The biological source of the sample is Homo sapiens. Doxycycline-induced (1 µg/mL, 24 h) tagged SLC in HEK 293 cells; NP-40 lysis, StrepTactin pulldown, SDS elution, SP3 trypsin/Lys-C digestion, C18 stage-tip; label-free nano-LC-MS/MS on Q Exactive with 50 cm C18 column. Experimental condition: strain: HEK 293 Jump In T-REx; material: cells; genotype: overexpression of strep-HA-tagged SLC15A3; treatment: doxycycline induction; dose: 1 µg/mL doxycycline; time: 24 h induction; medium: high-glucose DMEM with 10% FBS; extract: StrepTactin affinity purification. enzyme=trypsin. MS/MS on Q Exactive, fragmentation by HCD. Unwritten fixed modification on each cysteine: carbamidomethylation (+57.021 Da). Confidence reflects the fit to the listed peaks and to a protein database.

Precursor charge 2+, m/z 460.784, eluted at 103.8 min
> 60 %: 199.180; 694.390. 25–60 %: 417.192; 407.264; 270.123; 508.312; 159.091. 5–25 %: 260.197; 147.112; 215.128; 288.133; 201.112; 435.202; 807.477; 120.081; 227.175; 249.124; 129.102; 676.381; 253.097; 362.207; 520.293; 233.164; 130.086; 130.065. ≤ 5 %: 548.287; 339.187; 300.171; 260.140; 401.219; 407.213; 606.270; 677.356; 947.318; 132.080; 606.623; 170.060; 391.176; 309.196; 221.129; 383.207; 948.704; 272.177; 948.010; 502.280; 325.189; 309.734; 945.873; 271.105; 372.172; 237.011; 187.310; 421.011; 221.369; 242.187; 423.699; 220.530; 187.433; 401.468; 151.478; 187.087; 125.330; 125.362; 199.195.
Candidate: LIWTFLK
Assignment confidence: 98%
PTMs: none; Elemental formula: C48H73N9O9; Calculated mass: 919.5531 Da; Matched intensity: 80%; Backbone bonds with an ion: 6 of 6; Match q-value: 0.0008; Observed mass: 919.553 Da; Order taken from the database: none
Annotated peaks:
  120.081 imm. F
  129.102 y1-H2O
  130.086 y1-NH3
  147.112 y1
  159.091 imm. W
  199.180 a2
  221.129 internal-TF-CO
  227.175 b2
  242.187 y2-H2O
  249.124 internal-TF
  260.140 internal-WT-CO
  260.197 y2
  270.123 internal-WT-H2O
  272.177 internal-IW-CO
  288.133 internal-WT
  300.171 internal-IW
  339.187 y5-NH3++
  362.207 internal-TFL
  383.207 internal-IWT-H2O
  401.219 internal-IWT
  407.264 y3
  417.192 internal-WTF-H2O
  435.202 internal-WTF
  508.312 y4
  548.287 internal-IWTF
  676.381 y5-H2O
  694.390 y5
  807.477 y6